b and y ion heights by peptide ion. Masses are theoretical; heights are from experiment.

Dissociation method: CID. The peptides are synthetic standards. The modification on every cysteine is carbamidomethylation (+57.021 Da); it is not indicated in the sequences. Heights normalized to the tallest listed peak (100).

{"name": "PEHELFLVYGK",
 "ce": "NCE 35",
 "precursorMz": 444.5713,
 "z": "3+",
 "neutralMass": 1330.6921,
 "msms": [[147.1128, 2, "y1"], [182.5844, 2, "b3²⁺"], [204.1343, 5, "y2"], [233.6366, 17, "y4²⁺"], [247.1057, 6, "b4²⁺"], [290.1787, 62, "y5²⁺"], [303.6477, 64, "b5²⁺"], [363.7129, 82, "y6²⁺"], [364.1616, 19, "b3"], [367.1976, 62, "y3"], [377.1819, 55, "b6²⁺"], [420.2549, 62, "y7²⁺"], [433.7240, 49, "b7²⁺"], [466.2660, 100, "y4"], [483.2582, 16, "b8²⁺"], [484.7762, 3, "y8²⁺"], [493.2041, 22, "b4"], [553.3057, 2, "y9²⁺"], [564.7899, 1, "b9²⁺"], [579.3501, 86, "y5"], [593.3006, 2, "b10²⁺"], [606.2882, 46, "b5"], [617.8270, 3, "y10²⁺"], [726.4185, 58, "y6"], [753.3566, 43, "b6"], [839.5026, 2, "y7"], [866.4407, 17, "b7"], [965.5091, 2, "b8"]]}

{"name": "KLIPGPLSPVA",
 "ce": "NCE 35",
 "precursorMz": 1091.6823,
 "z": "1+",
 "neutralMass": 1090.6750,
 "msms": [[373.2082, 1, "y4"], [452.3231, 15, "b4"], [509.3446, 1, "b5"], [583.3450, 6, "y6"], [640.3665, 3, "y7"], [719.4814, 12, "b7"], [737.4192, 100, "y8"], [806.5134, 24, "b8"], [850.5033, 14, "y9"], [903.5662, 2, "b9"], [963.5873, 2, "y10"], [1002.6346, 25, "b10"]]}

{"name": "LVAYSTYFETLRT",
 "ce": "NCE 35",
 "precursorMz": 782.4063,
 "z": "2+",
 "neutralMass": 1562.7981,
 "msms": [[276.1666, 4, "y2"], [284.1969, 4, "b3"], [389.2507, 2, "y3"], [447.2602, 4, "b4"], [490.2984, 8, "y4"], [534.2922, 2, "b5"], [619.3409, 9, "y5"], [635.3399, 2, "b6"], [676.3301, 1, "y11²⁺"], [722.8772, 100, "b12²⁺"], [766.4094, 15, "y6"], [798.4033, 3, "b7"], [929.4727, 12, "y7"], [945.4716, 3, "b8"], [1030.5204, 11, "y8"], [1074.5143, 4, "b9"], [1117.5524, 18, "y9"], [1175.5619, 2, "b10"], [1280.6157, 7, "y10"], [1288.6460, 3, "b11"], [1351.6528, 12, "y11"]]}

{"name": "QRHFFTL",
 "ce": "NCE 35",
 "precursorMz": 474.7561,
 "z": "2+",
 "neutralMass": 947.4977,
 "msms": [[233.1496, 52, "y2"], [285.1670, 20, "b2"], [358.6850, 37, "b5²⁺"], [380.2180, 10, "y3"], [409.2088, 100, "b6²⁺"], [410.7269, 5, "y6²⁺"], [422.2259, 17, "b3"], [527.2864, 3, "y4"], [569.2943, 28, "b4"], [664.3453, 16, "y5"], [716.3627, 58, "b5"], [817.4104, 3, "b6"]]}

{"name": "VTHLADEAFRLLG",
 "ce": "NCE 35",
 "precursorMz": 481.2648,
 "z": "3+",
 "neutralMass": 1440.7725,
 "msms": [[189.1234, 4, "y2"], [302.2074, 2, "y3"], [303.1921, 11, "y5²⁺"], [319.1689, 8, "b6²⁺"], [338.1823, 13, "b3"], [383.6901, 15, "b7²⁺"], [403.2320, 15, "y7²⁺"], [419.2087, 59, "b8²⁺"], [451.2664, 5, "b4"], [458.3085, 19, "y4"], [460.7455, 4, "y8²⁺"], [492.7429, 3, "b9²⁺"], [522.3035, 3, "b5"], [570.7935, 17, "b10²⁺"], [605.3770, 58, "y5"], [621.3355, 2, "y11²⁺"], [627.3355, 100, "b11²⁺"], [637.3304, 6, "b6"], [671.8593, 2, "y12²⁺"], [676.4141, 16, "y6"], [683.8775, 33, "b12²⁺"], [766.3730, 11, "b7"], [805.4567, 2, "y7"], [837.4101, 7, "b8"]]}

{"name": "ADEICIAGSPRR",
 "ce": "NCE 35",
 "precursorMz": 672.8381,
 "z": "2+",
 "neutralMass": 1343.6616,
 "msms": [[316.1139, 3, "b3"], [378.7274, 1, "y7²⁺"], [428.2728, 2, "y3"], [429.1980, 2, "b4"], [515.3049, 21, "y4"], [572.3263, 4, "y5"], [579.8060, 100, "y10²⁺"], [589.2286, 3, "b5"], [637.3195, 3, "y11²⁺"], [643.3634, 5, "y6"], [756.4475, 2, "y7"], [916.4781, 2, "y8"], [917.4033, 2, "b9"], [1170.5571, 5, "b11"]]}

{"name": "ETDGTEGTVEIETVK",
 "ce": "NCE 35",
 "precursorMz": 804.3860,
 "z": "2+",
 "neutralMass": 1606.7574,
 "msms": [[347.2289, 10, "y3"], [403.1460, 1, "b4"], [476.2715, 28, "y4"], [504.1936, 6, "b5"], [589.3555, 22, "y5"], [603.3167, 1, "y11²⁺"], [631.8273, 1, "y12²⁺"], [633.2362, 10, "b6"], [689.3408, 10, "y13²⁺"], [690.2577, 3, "b7"], [718.3981, 58, "y6"], [739.8647, 3, "y14²⁺"], [791.3054, 4, "b8"], [817.4666, 40, "y7"], [890.3738, 6, "b9"], [918.5142, 21, "y8"], [975.5357, 100, "y9"], [1019.4164, 4, "b10"], [1104.5782, 54, "y10"], [1132.5005, 8, "b11"], [1205.6260, 8, "y11"], [1261.5431, 6, "b12"], [1262.6475, 11, "y12"], [1377.6744, 7, "y13"], [1461.6592, 3, "b14"]]}

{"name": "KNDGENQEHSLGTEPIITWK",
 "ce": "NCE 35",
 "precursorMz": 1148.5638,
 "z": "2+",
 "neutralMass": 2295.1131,
 "msms": [[333.1921, 6, "y2"], [358.1721, 8, "b3"], [434.2398, 46, "y3"], [544.2361, 8, "b5"], [547.3239, 28, "y4"], [579.3319, 3, "y10²⁺"], [626.7812, 3, "b11²⁺"], [655.2920, 3, "b12²⁺"], [658.2791, 9, "b6"], [660.4079, 6, "y5"], [691.3774, 3, "y12²⁺"], [705.8159, 3, "b13²⁺"], [755.8986, 6, "y13²⁺"], [757.4607, 100, "y6"], [770.3372, 9, "b14²⁺"], [786.3376, 9, "b7"], [818.8635, 3, "b15²⁺"], [875.4056, 25, "b16²⁺"], [876.9494, 17, "y15²⁺"], [886.5033, 15, "y7"], [915.3802, 31, "b8"], [931.9476, 8, "b17²⁺"], [941.4707, 5, "y16²⁺"], [969.9814, 28, "y17²⁺"], [982.4714, 48, "b18²⁺"], [987.5510, 11, "y8"], [1027.4949, 35, "y18²⁺"], [1044.5724, 71, "y9"], [1052.4392, 49, "b9"], [1157.6565, 9, "y10"], [1244.6885, 43, "y11"], [1252.5553, 38, "b11"], [1309.5768, 9, "b12"], [1381.7474, 40, "y12"], [1410.6244, 12, "b13"], [1510.7900, 8, "y13"], [1539.6670, 55, "b14"], [1638.8486, 3, "y14"], [1749.8038, 8, "b16"], [1752.8915, 9, "y15"], [1862.8879, 17, "b17"], [1938.9556, 3, "y17"]]}

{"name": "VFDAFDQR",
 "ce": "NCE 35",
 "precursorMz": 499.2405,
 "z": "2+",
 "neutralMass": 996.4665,
 "msms": [[175.1190, 2, "y1"], [247.1441, 26, "b2"], [303.1775, 16, "y2"], [362.1711, 18, "b3"], [418.2045, 14, "y3"], [433.2082, 14, "b4"], [449.7063, 7, "y7²⁺"], [565.2729, 29, "y4"], [580.2766, 7, "b5"], [636.3100, 22, "y5"], [695.3035, 10, "b6"], [751.3369, 100, "y6"], [823.3621, 1, "b7"], [898.4053, 5, "y7"]]}

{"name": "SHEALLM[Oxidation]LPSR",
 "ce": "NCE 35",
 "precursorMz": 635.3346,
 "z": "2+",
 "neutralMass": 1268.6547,
 "msms": [[225.0982, 44, "b2"], [262.1510, 4, "y2"], [354.1408, 32, "b3"], [359.2037, 32, "y3"], [366.7073, 5, "y6²⁺"], [399.6944, 3, "b7²⁺"], [423.2493, 1, "y7²⁺"], [425.1779, 24, "b4"], [458.7679, 1, "y8²⁺"], [472.2878, 33, "y4"], [504.7628, 3, "b9²⁺"], [523.2892, 1, "y9²⁺"], [538.2620, 49, "b5"], [548.2788, 5, "b10²⁺"], [591.8186, 24, "y10²⁺"], [619.3232, 53, "y5"], [651.3461, 25, "b6"], [732.4073, 68, "y6"], [798.3815, 29, "b7"], [845.4913, 45, "y7"], [911.4655, 36, "b8"], [916.5284, 75, "y8"], [1008.5182, 5, "b9"], [1045.5710, 100, "y9"], [1095.5503, 1, "b10"]]}